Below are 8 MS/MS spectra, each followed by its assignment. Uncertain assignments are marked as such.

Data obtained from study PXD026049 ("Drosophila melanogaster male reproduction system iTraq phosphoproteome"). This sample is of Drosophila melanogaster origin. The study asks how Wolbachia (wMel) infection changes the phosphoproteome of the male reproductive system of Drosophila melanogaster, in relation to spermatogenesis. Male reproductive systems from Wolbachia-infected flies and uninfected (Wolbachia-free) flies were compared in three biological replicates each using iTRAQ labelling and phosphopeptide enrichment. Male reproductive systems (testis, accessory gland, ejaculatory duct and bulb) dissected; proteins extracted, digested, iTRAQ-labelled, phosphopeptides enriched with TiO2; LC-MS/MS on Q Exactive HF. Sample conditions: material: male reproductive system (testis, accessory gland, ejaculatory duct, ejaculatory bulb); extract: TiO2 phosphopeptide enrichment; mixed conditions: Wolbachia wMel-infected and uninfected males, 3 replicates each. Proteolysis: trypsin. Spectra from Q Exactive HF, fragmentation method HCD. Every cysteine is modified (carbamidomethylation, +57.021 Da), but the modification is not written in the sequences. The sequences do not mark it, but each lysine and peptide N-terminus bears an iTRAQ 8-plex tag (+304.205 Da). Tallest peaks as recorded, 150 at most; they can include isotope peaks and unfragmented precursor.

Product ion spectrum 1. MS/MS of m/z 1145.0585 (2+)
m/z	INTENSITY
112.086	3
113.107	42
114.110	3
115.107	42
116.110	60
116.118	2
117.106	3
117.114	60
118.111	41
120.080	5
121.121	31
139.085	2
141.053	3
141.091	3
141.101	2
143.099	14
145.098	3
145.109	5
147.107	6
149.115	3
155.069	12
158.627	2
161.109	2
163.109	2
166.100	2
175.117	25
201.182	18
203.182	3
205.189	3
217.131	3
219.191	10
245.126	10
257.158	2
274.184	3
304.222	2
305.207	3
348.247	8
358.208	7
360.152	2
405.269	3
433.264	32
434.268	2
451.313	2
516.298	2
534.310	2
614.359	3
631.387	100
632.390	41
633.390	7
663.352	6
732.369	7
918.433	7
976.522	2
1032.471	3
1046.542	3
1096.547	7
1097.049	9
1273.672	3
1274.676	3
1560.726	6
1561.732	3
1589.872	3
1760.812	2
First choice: QTES[Phospho]ADNIATQDPFIVR (0.99)
Precursor error: +1.4 ppm
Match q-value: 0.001
Labelled peaks:
112.09 → immonium R-NH3
113.11 → reporter ion
114.11 → reporter ion
115.11 → reporter ion
116.11 → reporter ion
116.12 → reporter ion
117.11 → reporter ion
117.11 → reporter ion
118.11 → reporter ion
121.12 → reporter ion
175.12 → y1+
217.13 → internal PF-CO
245.13 → internal PF
257.16 → y2-NH3+
274.18 → y2+
305.21 → intact tag
358.21 → internal PFI
360.15 → internal DPF
405.27 → a1+
433.26 → b1+
434.27 → b1+ 13C
516.30 → b2-H2O+
534.31 → b2+
614.36 → y5-NH3+
631.39 → y5+
632.39 → y5+ 13C
633.39 → y5+ 13C2
663.35 → b3+
732.37 → b4-H3PO4+
918.43 → b6-H3PO4+
1032.47 → b7-H3PO4+
1046.54 → y9+
1273.67 → y11+
1274.68 → y11+ 13C
1560.73 → b12-H3PO4+
1561.73 → b12-H3PO4+ 13C

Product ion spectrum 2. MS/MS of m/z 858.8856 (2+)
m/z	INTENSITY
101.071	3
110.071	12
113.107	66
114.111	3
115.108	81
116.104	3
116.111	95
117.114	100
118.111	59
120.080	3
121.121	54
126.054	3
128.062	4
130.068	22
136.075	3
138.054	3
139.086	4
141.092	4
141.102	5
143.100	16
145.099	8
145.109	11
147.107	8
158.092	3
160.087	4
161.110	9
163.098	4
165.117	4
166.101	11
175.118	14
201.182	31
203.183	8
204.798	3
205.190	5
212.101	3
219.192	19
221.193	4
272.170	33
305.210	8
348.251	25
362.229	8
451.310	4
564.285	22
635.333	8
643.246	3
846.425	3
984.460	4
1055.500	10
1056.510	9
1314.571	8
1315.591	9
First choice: GSDAPNPMGFS[Phospho]PR (0.99)
Precursor error: -4.6 ppm
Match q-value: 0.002
Labelled peaks:
113.11 → reporter ion
114.11 → reporter ion
115.11 → reporter ion
116.10 → reporter ion
116.11 → reporter ion
117.11 → reporter ion
118.11 → reporter ion
121.12 → reporter ion
158.09 → y1-NH3+
175.12 → y1+
272.17 → y2+
305.21 → intact tag
362.23 → b1+
564.29 → b3+
635.33 → b4+
643.25 → y5+
846.43 → b6+
984.46 → y9-H3PO4+
1055.50 → y10-H3PO4+
1056.51 → y10-H3PO4+ 13C

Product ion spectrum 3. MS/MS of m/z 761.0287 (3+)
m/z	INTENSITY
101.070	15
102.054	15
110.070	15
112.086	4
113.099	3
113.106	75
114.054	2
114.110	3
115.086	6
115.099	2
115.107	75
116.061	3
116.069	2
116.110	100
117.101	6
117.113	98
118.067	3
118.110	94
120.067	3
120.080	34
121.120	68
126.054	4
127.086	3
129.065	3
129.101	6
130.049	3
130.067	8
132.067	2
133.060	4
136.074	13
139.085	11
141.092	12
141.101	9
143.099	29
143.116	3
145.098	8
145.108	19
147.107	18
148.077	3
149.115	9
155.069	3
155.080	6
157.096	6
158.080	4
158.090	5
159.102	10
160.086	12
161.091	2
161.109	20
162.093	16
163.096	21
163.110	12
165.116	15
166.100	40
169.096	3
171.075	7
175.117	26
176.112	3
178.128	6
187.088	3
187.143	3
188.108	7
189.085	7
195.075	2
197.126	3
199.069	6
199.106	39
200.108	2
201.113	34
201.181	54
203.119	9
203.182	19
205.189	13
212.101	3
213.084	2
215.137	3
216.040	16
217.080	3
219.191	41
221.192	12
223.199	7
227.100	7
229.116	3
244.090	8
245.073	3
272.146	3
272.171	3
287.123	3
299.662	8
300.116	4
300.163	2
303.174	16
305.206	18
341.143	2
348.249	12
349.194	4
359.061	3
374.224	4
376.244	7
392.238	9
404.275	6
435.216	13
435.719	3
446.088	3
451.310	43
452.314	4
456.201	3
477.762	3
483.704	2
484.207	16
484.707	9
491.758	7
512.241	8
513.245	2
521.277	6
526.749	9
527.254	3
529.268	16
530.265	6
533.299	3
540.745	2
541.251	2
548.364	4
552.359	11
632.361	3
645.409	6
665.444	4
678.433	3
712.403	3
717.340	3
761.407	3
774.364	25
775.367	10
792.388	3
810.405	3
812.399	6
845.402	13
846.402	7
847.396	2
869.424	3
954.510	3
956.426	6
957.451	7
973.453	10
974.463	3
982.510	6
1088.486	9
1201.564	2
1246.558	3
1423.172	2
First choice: SHS[Phospho]VDGLLDQAGSTPEQR (0.95) or S[Phospho]HSVDGLLDQAGSTPEQR (0.05)
The peaks do not settle the modification site.
Precursor error: -2.1 ppm
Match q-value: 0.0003
Labelled peaks, assuming the first:
101.07 → immonium Q
102.05 → immonium E
110.07 → immonium H
112.09 → immonium R-NH3
113.11 → reporter ion
114.11 → reporter ion
115.11 → reporter ion
116.11 → reporter ion
117.10 → reporter ion
117.11 → reporter ion
118.11 → reporter ion
121.12 → reporter ion
158.09 → y1-NH3+
175.12 → y1+
299.66 → b3-H3PO4++
300.16 → b3-H3PO4++ 13C
303.17 → y2+
349.19 → b4-H3PO4++
392.24 → b1+
435.22 → b6-H3PO4++
435.72 → b6-H3PO4++ 13C
456.20 → internal TPEQ
484.21 → b6++
484.71 → b6++ 13C
491.76 → b7-H3PO4++
512.24 → y4-NH3+
513.25 → y4-NH3+ 13C
529.27 → y4+
540.75 → b7++
541.25 → b7++ 13C
717.34 → y6+
774.36 → y7+
775.37 → y7+ 13C
812.40 → b5-H3PO4+
845.40 → y8+
846.40 → y8+ 13C
869.42 → b6-H3PO4+
956.43 → y9-NH3+
973.45 → y9+
974.46 → y9+ 13C
982.51 → b7-H3PO4+
1088.49 → y10+
1201.56 → y11+

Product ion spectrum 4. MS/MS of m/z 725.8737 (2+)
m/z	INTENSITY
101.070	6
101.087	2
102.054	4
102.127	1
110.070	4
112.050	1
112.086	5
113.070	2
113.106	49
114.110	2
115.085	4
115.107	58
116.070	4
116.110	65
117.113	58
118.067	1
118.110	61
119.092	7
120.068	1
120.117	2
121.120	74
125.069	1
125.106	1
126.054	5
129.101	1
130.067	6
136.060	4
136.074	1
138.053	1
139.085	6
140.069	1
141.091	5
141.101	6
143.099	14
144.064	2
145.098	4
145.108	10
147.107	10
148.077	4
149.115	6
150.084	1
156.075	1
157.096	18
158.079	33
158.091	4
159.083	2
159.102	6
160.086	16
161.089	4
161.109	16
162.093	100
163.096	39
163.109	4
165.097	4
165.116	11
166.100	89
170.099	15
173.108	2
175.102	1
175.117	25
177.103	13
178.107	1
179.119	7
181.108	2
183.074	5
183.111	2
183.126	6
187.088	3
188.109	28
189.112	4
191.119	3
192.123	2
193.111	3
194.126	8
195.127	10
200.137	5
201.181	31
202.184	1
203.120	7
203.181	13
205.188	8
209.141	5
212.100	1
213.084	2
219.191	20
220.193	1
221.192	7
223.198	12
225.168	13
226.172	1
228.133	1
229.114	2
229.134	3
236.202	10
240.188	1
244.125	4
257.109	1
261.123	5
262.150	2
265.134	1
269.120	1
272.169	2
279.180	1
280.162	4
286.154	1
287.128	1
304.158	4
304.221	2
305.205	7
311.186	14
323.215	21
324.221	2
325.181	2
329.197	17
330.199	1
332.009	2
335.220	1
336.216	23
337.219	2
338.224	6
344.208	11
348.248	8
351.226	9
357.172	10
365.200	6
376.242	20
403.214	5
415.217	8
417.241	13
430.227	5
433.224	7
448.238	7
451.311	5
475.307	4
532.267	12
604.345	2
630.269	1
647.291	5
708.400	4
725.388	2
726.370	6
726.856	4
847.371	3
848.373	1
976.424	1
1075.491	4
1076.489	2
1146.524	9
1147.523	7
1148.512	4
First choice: AVESNNDLER (0.90)
Precursor error: -2.6 ppm
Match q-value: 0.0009
Labelled peaks:
102.05 → immonium E
112.09 → immonium R-NH3
113.11 → reporter ion
114.11 → reporter ion
115.11 → reporter ion
116.11 → reporter ion
117.11 → reporter ion
118.11 → reporter ion
120.12 → reporter ion
121.12 → reporter ion
158.09 → y1-NH3+
175.12 → y1+
304.16 → y2+
348.25 → a1+
376.24 → b1+
417.24 → y3+
532.27 → y4+
976.42 → y8+
1075.49 → y9+
1076.49 → y9+ 13C

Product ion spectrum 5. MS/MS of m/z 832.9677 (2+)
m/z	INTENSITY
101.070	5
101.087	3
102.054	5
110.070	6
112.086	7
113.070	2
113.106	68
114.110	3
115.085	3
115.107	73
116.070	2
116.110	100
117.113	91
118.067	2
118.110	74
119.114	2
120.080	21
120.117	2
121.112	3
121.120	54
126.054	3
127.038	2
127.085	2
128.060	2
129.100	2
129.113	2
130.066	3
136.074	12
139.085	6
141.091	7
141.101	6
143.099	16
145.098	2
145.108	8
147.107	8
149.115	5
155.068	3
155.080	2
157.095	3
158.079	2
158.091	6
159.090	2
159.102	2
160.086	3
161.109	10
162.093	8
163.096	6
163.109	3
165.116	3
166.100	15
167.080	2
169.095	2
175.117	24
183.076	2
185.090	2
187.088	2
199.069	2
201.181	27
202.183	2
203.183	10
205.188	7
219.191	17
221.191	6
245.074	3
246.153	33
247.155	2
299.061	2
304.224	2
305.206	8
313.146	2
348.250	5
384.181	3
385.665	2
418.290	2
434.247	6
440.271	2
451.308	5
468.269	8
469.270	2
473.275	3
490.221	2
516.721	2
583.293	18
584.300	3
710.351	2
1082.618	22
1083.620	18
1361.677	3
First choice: YDPTNAILLQGR (0.90)
Precursor error: +0.5 ppm
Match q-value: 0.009
Labelled peaks:
101.07 → immonium Q
112.09 → immonium R-NH3
113.11 → reporter ion
114.11 → reporter ion
115.11 → reporter ion
116.11 → reporter ion
117.11 → reporter ion
118.11 → reporter ion
119.11 → reporter ion
120.12 → reporter ion
121.11 → reporter ion
121.12 → reporter ion
129.11 → immonium R
136.07 → immonium Y
158.09 → y1-NH3+
175.12 → y1+
305.21 → intact tag
313.15 → internal PTN
384.18 → internal PTNA
434.25 → y8-NH3++
440.27 → a1+
468.27 → b1+
469.27 → b1+ 13C
473.28 → y4+
583.29 → b2+
584.30 → b2+ 13C
1082.62 → y10+
1083.62 → y10+ 13C

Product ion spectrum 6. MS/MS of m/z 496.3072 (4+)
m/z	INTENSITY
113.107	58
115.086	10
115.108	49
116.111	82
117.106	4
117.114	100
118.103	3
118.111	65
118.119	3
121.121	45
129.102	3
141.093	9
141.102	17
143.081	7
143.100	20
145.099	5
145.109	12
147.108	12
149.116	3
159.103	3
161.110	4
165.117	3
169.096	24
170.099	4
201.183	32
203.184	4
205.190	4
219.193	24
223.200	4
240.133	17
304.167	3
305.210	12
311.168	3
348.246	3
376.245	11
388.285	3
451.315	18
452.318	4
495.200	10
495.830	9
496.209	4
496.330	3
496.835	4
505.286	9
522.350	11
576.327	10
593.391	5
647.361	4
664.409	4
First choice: AEAAKPAAAAAK (0.99)
Precursor error: -4.6 ppm
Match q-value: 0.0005
Labelled peaks:
113.11 → reporter ion
115.11 → reporter ion
116.11 → reporter ion
117.11 → reporter ion
117.11 → reporter ion
118.10 → reporter ion
118.11 → reporter ion
118.12 → reporter ion
121.12 → reporter ion
240.13 → internal PAA
305.21 → intact tag
311.17 → internal PAAA
348.25 → a1+
376.25 → b1+
451.32 → y1+
452.32 → y1+ 13C
505.29 → b2+
522.35 → y2+
576.33 → b3+
593.39 → y3+
647.36 → b4+

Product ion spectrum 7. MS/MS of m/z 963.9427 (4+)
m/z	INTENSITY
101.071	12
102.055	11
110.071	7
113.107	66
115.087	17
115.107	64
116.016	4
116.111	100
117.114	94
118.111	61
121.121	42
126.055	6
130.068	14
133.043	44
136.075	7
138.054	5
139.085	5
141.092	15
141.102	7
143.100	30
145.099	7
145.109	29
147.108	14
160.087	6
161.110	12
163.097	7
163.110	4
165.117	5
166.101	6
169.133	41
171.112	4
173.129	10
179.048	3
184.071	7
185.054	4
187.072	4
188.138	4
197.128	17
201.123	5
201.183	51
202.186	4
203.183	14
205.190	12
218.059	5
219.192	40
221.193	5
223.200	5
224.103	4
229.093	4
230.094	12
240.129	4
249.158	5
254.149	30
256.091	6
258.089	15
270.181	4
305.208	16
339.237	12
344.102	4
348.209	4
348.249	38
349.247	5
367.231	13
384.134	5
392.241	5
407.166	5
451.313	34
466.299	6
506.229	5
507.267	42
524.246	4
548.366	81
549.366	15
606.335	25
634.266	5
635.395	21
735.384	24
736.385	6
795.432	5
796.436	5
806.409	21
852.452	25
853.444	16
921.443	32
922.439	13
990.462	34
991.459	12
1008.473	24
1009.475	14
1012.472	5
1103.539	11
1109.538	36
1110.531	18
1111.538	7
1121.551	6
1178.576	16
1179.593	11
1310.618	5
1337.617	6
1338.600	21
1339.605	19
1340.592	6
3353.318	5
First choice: SDVEADSLGCPVGLVCS[Phospho]NATVNNPCGCSPK (0.70) or SDVEADSLGCPVGLVCSNAT[Phospho]VNNPCGCSPK (0.30)
The peaks do not settle the modification site.
Labelled peaks, assuming the first:
102.06 → immonium E
113.11 → reporter ion
115.11 → reporter ion
116.11 → reporter ion
117.11 → reporter ion
118.11 → reporter ion
121.12 → reporter ion
133.04 → immonium C(cam)
254.15 → internal PVG
270.18 → internal VGL
305.21 → intact tag
367.23 → internal PVGL
392.24 → b1+
451.31 → y1+
466.30 → internal PVGLV
507.27 → b2+
548.37 → y2+
549.37 → y2+ 13C
606.34 → b3+
635.40 → y3+
735.38 → b4+
736.39 → b4+ 13C
795.43 → y4+
796.44 → y4+ 13C
806.41 → b5+
852.45 → y5+
921.44 → b6+
922.44 → b6+ 13C
990.46 → b7-H2O+
991.46 → b7-H2O+ 13C
1008.47 → b7+
1009.48 → b7+ 13C
1012.47 → y6+
1103.54 → b8-H2O+
1109.54 → y7+
1121.55 → b8+
1178.58 → b9+
1310.62 → a10+
1337.62 → y9+
1338.60 → b10+
1339.61 → b10+ 13C

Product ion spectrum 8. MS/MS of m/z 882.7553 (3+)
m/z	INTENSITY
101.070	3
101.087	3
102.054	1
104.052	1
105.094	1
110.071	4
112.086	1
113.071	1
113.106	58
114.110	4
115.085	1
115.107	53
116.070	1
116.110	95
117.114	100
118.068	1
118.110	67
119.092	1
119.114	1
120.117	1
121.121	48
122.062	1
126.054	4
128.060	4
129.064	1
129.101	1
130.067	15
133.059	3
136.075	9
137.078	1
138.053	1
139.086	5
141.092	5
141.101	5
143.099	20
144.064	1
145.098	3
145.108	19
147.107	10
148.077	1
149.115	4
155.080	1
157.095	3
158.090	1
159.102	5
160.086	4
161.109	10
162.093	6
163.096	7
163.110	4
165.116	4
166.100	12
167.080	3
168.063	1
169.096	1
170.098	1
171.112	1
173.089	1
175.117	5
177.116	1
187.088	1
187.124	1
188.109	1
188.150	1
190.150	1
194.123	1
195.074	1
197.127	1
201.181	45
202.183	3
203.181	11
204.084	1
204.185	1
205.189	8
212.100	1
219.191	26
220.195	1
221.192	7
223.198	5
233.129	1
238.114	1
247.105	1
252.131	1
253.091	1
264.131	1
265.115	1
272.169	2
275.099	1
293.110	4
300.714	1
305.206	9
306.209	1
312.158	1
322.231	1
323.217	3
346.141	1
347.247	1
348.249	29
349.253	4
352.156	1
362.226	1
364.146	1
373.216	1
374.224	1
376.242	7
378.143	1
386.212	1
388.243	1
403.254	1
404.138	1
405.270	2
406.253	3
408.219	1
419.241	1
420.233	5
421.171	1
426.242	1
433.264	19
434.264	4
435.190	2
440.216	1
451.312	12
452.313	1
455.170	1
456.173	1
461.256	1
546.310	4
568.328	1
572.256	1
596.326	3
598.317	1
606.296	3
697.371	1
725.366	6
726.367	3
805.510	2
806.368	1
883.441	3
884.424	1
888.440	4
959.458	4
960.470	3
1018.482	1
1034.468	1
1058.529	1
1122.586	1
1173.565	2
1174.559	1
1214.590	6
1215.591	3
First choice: QYEYAVDNDGNTS[Phospho]PTRK (0.70) or QYEYAVDNDGNT[Phospho]SPTRK (0.20)
The peaks do not settle the modification site.
Labelled peaks, assuming the first:
101.07 → immonium Q
102.05 → immonium E
112.09 → immonium R-NH3
113.11 → reporter ion
114.11 → reporter ion
115.11 → reporter ion
116.11 → reporter ion
117.11 → reporter ion
118.11 → reporter ion
119.11 → reporter ion
120.12 → reporter ion
121.12 → reporter ion
136.08 → immonium Y
137.08 → immonium Y 13C
305.21 → intact tag
306.21 → intact tag 13C
403.25 → y4++
405.27 → a1+
433.26 → b1+
434.26 → b1+ 13C
451.31 → y1+
452.31 → y1+ 13C
568.33 → a2+
596.33 → b2+
697.37 → a3+
725.37 → b3+
726.37 → b3+ 13C
805.51 → y4+
888.44 → b4+
959.46 → b5+
960.47 → b5+ 13C
1058.53 → b6+
1173.57 → b7+
1174.56 → b7+ 13C